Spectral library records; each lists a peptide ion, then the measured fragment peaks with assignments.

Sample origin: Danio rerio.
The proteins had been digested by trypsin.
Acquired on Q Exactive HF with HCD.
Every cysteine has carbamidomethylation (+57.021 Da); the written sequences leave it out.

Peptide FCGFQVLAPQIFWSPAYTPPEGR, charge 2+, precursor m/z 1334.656
120.082[34] F immonium,126.055[22],138.055[64],168.066[29],175.120[43] y1+,
186.076[24],193.976[45],204.088[84],228.135[20] internal QV,232.140[50] y2+,
301.427[24],308.106[51] b2+,333.158[34] internal GFQ,365.127[78] b3+,395.228[29],
432.225[28] internal GFQV,458.239[25] y4+,476.165[19],484.205[48] a4+,493.187[82] internal CGFQ,
512.197[35] b4+,538.258[20] y5-NH3+,545.306[26],555.291[378] y5+,575.227[43],
592.258[49],595.236[20],623.236[22] b5-NH3+,640.255[98] b5+,656.337[120] y6+,
694.300[64],705.333[49],711.321[60],739.321[92] b6+,759.371[22],
765.337[32],776.381[57],807.381[42],810.362[46],819.402[37] y7+,
824.391[65],834.403[25] b7-H2O+,852.407[60] b7+,878.427[25],895.452[41] a8+,
923.447[137] b8+,970.500[21],987.495[231] y9+,1074.522[181] y10+,1204.603[58],
1205.618[78],1206.598[34],1215.150[32],1260.602[116] y11+,1280.571[25],
1407.672[149] y12+,1456.777[21],1520.747[59] y13+,1745.871[999] y15+,1747.756[24],
1816.912[277] y16+,1930.000[199] y17+,1930.964[129],2029.026[54]
Assignment confidence: firm, 99%

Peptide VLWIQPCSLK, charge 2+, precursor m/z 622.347
110.072[38],120.081[163],129.103[58] y1-H2O+,130.066[45],130.087[22] y1-NH3+,
132.081[56],136.077[17],141.102[56],147.113[69] y1+,159.092[974] W immonium,
170.060[57],175.119[25],185.146[17],185.165[605] a2+,187.087[51],
191.118[32],200.143[25],201.124[23] internal SL,212.103[25],213.160[296] b2+,
214.159[44],228.135[25],242.150[38] internal IQ,255.149[93],258.090[39] internal PC,
260.198[27] y2+,272.176[430] internal LW-CO,283.145[26],300.171[246] internal LW,334.141[19],
341.220[15],345.122[52] internal PCS,347.229[63] y3+,354.219[66],369.123[18],
399.241[211] b3+,411.204[30],413.255[21] internal LWI,428.230[75] internal WIQ,430.215[22],
438.146[28],440.200[34],456.157[19],458.206[55] internal PCSL,484.329[19] a4+,
499.244[18],507.259[55] y4+,507.758[127] y8-NH3++,512.324[29] b4+,513.316[16],
516.272[24] y8++,551.226[18],586.302[38] y5-H2O+,604.314[999] y5+,684.411[42],
714.362[213] y6-H2O+,715.349[460] y6-NH3+,717.342[36],732.372[306] y6+,812.982[22],
845.457[504] y7+,1014.510[25] y8-NH3+,1031.538[458] y8+,1144.624[34] y9+
Assignment confidence: firm, 99%